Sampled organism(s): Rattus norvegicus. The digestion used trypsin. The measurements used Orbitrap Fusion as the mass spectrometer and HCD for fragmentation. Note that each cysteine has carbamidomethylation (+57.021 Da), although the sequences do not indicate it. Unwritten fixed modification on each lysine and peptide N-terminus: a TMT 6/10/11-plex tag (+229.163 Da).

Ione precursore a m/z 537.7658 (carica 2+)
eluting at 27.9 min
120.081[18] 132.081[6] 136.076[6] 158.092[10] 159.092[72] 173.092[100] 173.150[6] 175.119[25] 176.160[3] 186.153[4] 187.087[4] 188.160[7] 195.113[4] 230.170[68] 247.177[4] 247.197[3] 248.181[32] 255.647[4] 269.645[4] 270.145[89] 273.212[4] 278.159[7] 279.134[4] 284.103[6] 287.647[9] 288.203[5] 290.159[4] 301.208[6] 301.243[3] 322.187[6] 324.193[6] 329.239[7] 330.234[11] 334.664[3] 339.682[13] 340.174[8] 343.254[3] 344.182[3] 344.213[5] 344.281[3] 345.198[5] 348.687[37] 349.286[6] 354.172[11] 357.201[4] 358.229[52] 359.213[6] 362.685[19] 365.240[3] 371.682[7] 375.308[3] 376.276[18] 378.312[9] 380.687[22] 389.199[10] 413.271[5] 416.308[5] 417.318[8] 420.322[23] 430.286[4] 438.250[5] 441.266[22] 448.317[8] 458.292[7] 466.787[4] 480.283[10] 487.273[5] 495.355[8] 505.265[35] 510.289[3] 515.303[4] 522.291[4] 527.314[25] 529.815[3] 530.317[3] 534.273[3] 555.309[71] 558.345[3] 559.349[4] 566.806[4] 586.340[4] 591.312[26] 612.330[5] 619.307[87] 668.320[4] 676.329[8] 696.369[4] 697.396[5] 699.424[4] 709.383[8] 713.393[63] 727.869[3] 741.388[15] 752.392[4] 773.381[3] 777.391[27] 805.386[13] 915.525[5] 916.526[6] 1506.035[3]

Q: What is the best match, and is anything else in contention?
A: QM[Oxidation]NWPPG (strong)

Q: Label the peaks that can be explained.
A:
m/z 173.092: y(2)
m/z 270.145: y(3)
m/z 358.229: b(1)
m/z 505.265: b(2)
m/z 619.307: b(3)
m/z 805.386: b(4)
m/z 441.266: b(2)-64
m/z 555.309: b(3)-64
m/z 741.388: b(4)-64
m/z 330.234: a(1)
m/z 591.312: a(3)
m/z 777.391: a(4)
m/z 159.092: imm. W
m/z 230.170: intact tag

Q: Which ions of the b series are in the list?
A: b1, b2, b3 and b4.

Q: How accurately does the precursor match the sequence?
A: The deviation from the calculated m/z of 537.7656 is +0.3 ppm.